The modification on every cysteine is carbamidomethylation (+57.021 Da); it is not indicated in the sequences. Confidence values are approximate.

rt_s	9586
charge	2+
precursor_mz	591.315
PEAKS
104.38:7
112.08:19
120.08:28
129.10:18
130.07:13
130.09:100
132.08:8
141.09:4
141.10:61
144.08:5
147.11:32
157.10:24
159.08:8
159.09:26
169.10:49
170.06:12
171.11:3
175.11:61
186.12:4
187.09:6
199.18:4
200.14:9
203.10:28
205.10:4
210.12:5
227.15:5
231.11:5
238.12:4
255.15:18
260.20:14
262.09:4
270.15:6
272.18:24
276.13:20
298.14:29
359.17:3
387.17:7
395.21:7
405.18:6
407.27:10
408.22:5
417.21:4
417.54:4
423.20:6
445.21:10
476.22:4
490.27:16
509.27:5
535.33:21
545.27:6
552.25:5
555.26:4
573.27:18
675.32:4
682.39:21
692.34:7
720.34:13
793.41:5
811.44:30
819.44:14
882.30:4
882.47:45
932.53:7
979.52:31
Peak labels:
y1: 147.11
y2: 260.20
y3: 407.27
y5: 535.33
y6: 682.39
y7: 811.44
y8: 882.47
y9: 979.52
y9^2+: 490.27
b2: 203.10
y1-18: 129.10
y1-17: 130.09
a2: 175.11
PA-28 internal: 141.10
PA internal: 169.10
FG internal: 205.10
TPA internal: 270.15
FGA internal: 276.13
PAE internal: 298.14
AEFG internal: 405.18
FGAF internal: 423.20
PAEF internal: 445.21
PAEFGA internal: 573.27
immonium F: 120.08
Top hit: TTPAEFGAFIK
How sure: 99%
Chemical formula: C56H84N12O16 | Protein: Tripartite tricarboxylate transporter family receptor (L490_1500, A0ABR4R8Y7) | Protein positions: 302-312 | Species: Bordetella bronchiseptica | Measured neutral mass: 1180.615 Da | Residues whose order the peaks leave open: G7-A8

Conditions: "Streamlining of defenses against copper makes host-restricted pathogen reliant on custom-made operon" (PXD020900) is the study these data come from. The sample material stems from Bordetella bronchiseptica. The sample: material: cells; medium: Stainer-Scholte medium. The digesting enzyme was trypsin. Acquisition instrument: Q Exactive.